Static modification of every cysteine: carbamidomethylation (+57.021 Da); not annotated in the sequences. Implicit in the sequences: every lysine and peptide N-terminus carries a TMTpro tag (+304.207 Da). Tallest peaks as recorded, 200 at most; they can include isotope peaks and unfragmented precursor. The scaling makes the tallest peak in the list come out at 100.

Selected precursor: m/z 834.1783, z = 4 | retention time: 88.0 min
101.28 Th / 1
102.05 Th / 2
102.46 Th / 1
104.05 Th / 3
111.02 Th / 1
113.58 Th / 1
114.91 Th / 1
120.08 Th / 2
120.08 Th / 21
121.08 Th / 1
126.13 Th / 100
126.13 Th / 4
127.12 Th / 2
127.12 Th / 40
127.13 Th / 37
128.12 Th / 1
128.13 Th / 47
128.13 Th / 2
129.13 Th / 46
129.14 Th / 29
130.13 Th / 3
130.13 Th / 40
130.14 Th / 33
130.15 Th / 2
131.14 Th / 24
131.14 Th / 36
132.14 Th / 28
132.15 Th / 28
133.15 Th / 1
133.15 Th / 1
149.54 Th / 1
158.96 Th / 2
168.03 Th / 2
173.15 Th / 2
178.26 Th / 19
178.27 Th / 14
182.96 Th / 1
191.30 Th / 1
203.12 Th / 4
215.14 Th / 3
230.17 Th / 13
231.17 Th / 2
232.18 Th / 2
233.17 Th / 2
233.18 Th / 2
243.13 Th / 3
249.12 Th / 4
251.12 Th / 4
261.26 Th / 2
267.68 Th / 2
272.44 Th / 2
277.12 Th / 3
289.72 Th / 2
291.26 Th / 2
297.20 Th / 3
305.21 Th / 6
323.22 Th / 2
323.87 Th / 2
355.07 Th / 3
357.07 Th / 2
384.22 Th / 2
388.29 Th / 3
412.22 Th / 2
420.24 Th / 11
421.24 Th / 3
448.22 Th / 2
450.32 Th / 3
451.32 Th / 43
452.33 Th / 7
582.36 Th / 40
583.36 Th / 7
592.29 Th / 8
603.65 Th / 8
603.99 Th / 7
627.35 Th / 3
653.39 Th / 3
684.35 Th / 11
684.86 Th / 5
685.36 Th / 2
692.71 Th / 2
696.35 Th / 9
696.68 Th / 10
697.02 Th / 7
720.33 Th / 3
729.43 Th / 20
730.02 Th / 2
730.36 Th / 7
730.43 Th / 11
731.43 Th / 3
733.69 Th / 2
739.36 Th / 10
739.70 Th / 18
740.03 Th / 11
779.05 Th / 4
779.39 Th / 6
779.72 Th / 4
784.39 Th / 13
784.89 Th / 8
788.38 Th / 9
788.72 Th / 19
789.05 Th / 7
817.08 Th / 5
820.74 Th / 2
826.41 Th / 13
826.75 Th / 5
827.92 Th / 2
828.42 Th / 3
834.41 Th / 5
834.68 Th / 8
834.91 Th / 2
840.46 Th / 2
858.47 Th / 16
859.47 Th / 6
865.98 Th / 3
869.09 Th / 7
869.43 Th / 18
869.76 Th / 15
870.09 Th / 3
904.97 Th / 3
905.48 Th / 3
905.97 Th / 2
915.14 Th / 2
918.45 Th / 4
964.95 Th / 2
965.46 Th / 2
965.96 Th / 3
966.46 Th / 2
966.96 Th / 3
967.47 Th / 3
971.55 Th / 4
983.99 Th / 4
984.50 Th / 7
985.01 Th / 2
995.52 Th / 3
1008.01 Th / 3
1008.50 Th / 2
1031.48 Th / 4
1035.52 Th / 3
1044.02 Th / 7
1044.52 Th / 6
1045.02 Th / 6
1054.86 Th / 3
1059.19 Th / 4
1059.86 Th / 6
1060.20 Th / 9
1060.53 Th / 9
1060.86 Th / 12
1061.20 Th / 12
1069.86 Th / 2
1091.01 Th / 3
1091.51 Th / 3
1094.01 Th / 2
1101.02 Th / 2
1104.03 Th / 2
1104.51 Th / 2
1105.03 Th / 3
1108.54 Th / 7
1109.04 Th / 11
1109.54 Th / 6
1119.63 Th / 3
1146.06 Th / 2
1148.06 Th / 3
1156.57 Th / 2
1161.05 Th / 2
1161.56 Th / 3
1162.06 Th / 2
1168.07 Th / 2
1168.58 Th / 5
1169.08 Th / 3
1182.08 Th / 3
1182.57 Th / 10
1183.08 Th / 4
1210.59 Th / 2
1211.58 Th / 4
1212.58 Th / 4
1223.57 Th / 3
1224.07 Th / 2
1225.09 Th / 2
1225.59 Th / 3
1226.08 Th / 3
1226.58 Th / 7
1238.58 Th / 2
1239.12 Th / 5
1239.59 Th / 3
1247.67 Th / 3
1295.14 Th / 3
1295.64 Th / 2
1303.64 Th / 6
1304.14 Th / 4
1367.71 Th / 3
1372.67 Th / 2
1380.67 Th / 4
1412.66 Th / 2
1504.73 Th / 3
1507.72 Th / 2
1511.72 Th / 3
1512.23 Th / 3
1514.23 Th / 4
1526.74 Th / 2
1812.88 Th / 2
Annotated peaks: 451.32 = y(1) +K, 582.36 = y(2) +M, 729.43 = y(3) +F, 858.47 = y(4) +E, 971.55 = y(5) +L, 1247.67 = y(7) +EF, 983.99 = y(13)++, 420.24 = b(1) +D, 592.29 = b(3) +GD, 1367.71 = b(7), 684.35 = b(7)++, 904.97 = b(11)++, 603.65 = b(11)+++, 1044.02 = b(13)++ +YD, 696.35 = b(13)+++, 1108.54 = b(14)++ +E, 739.36 = b(14)+++, 1182.08 = b(15)++ +F, 788.38 = b(15)+++, 869.09 = b(17)+++ +LE, 840.46 = y(4)-H2O, 215.14 = int(LE-CO), 243.13 = int(LE), 249.12 = int(EF-CO), 277.12 = int(EF), 102.05 = imm(E), 104.05 = imm(M), 120.08 = imm(F), 305.21 = cleaved tag, 126.13 = reporter, 126.13 = reporter, 127.12 = reporter, 127.12 = reporter, 127.13 = reporter, 128.12 = reporter, 128.13 = reporter, 128.13 = reporter, 129.13 = reporter, 129.14 = reporter, 130.13 = reporter, 130.13 = reporter, 130.14 = reporter, 130.15 = reporter, 131.14 = reporter, 131.14 = reporter, 132.14 = reporter, 132.15 = reporter, 133.15 = reporter, 133.15 = reporter, 121.08 = imm(F) M+1, 421.24 = b(1) M+1, 452.33 = y(1) M+1, 583.36 = y(2) M+1, 603.99 = b(11)+++ M+1, 684.86 = b(7)++ M+1, 685.36 = b(7)++ M+2, 696.68 = b(13)+++ M+1, 697.02 = b(13)+++ M+2, 730.43 = y(3) M+1, 731.43 = y(3) M+2, 739.70 = b(14)+++ M+1, 740.03 = b(14)+++ M+2, 788.72 = b(15)+++ M+1, 789.05 = b(15)+++ M+2, 859.47 = y(4) M+1, 869.43 = b(17)+++ M+1, 869.76 = b(17)+++ M+2, 870.09 = b(17)+++ M+3, 905.48 = b(11)++ M+1, 984.50 = y(13)++ M+1, 1044.52 = b(13)++ M+1, 1045.02 = b(13)++ M+2, 1109.04 = b(14)++ M+1, 1109.54 = b(14)++ M+2
Candidate: DGDKNNDGRIDYDEFLEFMK (prob. 99%)
Modifications: only the fixed ones | Calculated mass: 3332.6805 Da | Precursor mass error: +1.1 ppm | Intensity explained: 68% | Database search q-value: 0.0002 | Source protein: Troponin C, slow skeletal and cardiac muscles (Tnnc1, P19123) | Position in protein: 139-158 | Organism: Mus musculus | Observed mass: 3332.684 Da | Order not fixed by the main ion series: G2-D3, K4-D7, G8-D11, Y12-D13

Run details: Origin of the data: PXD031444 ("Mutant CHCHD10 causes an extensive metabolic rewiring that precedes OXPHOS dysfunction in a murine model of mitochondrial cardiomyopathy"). Sample: Mus musculus. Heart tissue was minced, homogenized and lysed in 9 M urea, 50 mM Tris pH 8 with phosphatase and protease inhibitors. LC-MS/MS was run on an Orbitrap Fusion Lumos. Sample details: material: heart. Digestion was done with trypsin. How were the spectra acquired? On Orbitrap Fusion Lumos, using HCD.